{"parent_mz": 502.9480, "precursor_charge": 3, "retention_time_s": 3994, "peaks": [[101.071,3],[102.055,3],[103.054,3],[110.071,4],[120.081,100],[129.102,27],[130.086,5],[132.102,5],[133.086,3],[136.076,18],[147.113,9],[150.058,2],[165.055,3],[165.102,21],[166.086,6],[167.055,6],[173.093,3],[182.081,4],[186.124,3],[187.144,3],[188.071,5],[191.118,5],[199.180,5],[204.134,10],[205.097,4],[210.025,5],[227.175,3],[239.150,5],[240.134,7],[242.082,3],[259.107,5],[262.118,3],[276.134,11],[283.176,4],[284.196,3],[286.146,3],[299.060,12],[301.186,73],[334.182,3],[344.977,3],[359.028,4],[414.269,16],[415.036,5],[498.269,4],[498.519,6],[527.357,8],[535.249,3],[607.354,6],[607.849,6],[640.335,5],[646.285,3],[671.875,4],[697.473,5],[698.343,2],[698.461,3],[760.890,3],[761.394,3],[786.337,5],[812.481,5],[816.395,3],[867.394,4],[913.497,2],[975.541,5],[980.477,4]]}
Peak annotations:
101.071: Imm-Q
120.081: Imm-F
129.102: y1-H2O
130.086: y1-NH3
136.076: Imm-Y
147.113: y1
186.124: y2-H2O
199.180: int. II-CO
204.134: y2
227.175: int. II
259.107: b2-NH3
276.134: b2
283.176: y3-H2O
284.196: int. GII
301.186: y3
414.269: y4
527.357: y5
535.249: int. QKYD
607.354: y11-H2O++
607.849: y11-NH3++
671.875: y12-NH3++
697.473: y7
812.481: y8
867.394: b7
975.541: y9
980.477: b8
Suggested sequence: FQQKYDGIILPGK (confident)
Modifications: none | Theoretical neutral mass: 1505.8242 Da | Mass error: -1.4 ppm | Intensity explained: 67% | Cleavages seen: 10 of 12 | Source protein: Large ribosomal subunit protein uL5 (RPL11, P62913) | Position in protein: 166-178 | Measured neutral mass: 1505.822 Da

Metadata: In terms of species, the sample is from Homo sapiens. Sample conditions: material: prefrontal cortex, sarkosyl-insoluble filament extract; clinical group: FTLD-TDP type C; extract: sarkosyl-insoluble, chymotrypsin digest; fraction: 1. The digestion used chymotrypsin. The spectra come from Q Exactive Plus, and fragmentation was by HCD.